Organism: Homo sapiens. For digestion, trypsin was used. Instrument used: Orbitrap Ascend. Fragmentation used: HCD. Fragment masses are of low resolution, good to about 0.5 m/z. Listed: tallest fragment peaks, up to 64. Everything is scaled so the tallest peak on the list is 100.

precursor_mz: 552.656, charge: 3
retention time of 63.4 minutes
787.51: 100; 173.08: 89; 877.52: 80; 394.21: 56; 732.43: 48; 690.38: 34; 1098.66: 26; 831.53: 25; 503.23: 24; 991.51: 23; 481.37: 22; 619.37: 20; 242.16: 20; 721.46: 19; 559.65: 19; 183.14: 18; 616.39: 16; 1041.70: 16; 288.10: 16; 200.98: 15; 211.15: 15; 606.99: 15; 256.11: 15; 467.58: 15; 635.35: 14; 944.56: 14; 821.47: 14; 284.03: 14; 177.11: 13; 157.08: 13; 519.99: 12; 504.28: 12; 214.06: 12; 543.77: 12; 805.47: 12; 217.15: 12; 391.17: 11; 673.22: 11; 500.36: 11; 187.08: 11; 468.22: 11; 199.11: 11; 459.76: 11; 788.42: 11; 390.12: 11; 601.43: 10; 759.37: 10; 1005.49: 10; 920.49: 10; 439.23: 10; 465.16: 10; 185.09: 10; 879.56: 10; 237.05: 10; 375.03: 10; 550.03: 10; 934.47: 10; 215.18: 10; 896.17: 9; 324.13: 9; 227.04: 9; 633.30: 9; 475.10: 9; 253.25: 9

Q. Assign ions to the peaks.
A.
mz,ion
391.17,y3 +HVK[+8.0142]
619.37,y5 +LD
732.43,y6 +I
831.53,y7 +V
944.56,y8 +L
1041.70,y9 +P
1098.66,y10 +G
550.03,y10++
606.99,y11++ +N
288.10,b3 +TVS
633.30,b13++
183.14,b2-H2O
173.08,a2

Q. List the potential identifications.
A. TVSGVNGPLVILDHVK[+8.0142] (prob. 98%)

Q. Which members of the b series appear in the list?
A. b3 and b13.

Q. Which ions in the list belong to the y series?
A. y3, y5, y6, y7, y8, y9, y10 and y11.